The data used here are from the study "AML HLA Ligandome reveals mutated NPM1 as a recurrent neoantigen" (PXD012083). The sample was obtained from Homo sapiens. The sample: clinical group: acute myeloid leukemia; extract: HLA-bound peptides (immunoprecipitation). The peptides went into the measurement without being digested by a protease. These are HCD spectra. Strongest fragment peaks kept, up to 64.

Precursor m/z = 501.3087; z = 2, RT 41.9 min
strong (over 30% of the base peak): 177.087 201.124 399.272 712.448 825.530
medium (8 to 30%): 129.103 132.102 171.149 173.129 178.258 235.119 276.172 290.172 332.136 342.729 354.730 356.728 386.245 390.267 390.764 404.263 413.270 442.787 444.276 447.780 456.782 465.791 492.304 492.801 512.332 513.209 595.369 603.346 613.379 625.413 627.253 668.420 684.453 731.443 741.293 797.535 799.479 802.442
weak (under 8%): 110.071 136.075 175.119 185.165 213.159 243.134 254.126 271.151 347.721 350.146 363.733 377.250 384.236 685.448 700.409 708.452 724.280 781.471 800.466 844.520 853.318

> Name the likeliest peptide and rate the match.
NRLKTVLSA [99%]

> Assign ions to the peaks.
177.087: y2, 254.126: b2-NH3, 271.151: b2, 290.172: y3, 347.721: b6-H2O 2+, 356.728: b6 2+, 384.236: b3, 404.263: b7-H2O 2+, 413.270: b7 2+, 447.780: b8-H2O 2+, 456.782: b8 2+, 492.304: prec-H2O 2+, 492.801: prec-NH3 2+, 512.332: b4, 595.369: b5-H2O, 613.379: b5, 684.453: a6, 712.448: b6, 797.535: a7, 825.530: b7